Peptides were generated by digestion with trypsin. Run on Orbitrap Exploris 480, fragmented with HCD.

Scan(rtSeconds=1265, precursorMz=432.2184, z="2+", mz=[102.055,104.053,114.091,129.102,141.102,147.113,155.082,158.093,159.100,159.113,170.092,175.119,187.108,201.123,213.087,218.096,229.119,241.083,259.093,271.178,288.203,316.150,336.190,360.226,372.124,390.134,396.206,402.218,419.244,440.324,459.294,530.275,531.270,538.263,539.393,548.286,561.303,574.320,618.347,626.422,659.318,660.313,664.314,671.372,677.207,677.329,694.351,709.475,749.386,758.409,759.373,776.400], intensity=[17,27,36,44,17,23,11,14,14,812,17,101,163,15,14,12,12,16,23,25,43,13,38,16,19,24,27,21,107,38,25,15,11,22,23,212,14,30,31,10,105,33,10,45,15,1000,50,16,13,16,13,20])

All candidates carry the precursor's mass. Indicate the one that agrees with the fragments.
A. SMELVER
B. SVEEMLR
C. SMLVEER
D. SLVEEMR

Best fit: B

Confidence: confident
Marked peaks:
immonium E: 102.055
immonium M: 104.053
y1-NH3: 158.093
a2: 159.113
y1: 175.119
b2: 187.108
internal VE-CO: 201.123
internal VE: 229.119
internal EE-H2O: 241.083
internal EE: 259.093
y2-NH3: 271.178
y2: 288.203
b3: 316.150
internal EEM-H2O: 372.124
internal EEM: 390.134
y3-NH3: 402.218
y3: 419.244
y4-H2O: 530.275
y4: 548.286
y5-H2O: 659.318
y5: 677.329
y6-NH3: 759.373
y6: 776.400
Looks chimeric with: KLVVVSPDVGGVK, charge 3, m/z 432.93; its peaks: y1 147.113, y4 360.226, b4 440.324, y5 459.294, b5 539.393, y6 574.320, b6 626.422, y7 671.372, y8 758.409